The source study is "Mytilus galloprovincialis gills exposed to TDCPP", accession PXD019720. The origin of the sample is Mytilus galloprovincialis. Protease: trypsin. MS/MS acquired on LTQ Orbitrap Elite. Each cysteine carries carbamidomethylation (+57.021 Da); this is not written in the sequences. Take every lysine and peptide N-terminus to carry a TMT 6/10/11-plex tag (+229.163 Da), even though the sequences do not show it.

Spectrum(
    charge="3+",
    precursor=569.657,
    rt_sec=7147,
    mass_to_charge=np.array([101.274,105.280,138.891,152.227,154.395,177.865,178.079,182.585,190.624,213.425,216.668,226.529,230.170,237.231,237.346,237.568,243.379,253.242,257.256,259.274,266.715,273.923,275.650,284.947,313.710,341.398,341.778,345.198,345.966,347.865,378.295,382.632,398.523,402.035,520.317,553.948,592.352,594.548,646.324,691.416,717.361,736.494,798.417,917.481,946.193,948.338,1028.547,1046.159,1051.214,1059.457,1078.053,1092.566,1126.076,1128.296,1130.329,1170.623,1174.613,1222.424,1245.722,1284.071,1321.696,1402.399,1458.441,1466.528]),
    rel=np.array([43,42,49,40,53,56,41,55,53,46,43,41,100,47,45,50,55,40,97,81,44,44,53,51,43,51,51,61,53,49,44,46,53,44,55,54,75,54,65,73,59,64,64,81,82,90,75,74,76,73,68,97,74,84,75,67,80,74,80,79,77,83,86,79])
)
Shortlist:
1. SAEEAVTVVESK (confidence 90%)
Modified residues: only the fixed ones
Theoretical neutral mass: 1705.9504 Da
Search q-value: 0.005
Protein: Acetyl-CoA hydrolase (MGAL_10B032800, A0A8B6EXG2)
Precursor neutral mass: 1705.949 Da
Residues the ladder does not order: S1-E4, V6-T7, E10-K12
Ion assignments: tag ion at 230.17; y3 at 592.35; b4 at 646.32; y4 at 691.42; b5 at 717.36; b6-H2O at 798.42; b7 at 917.48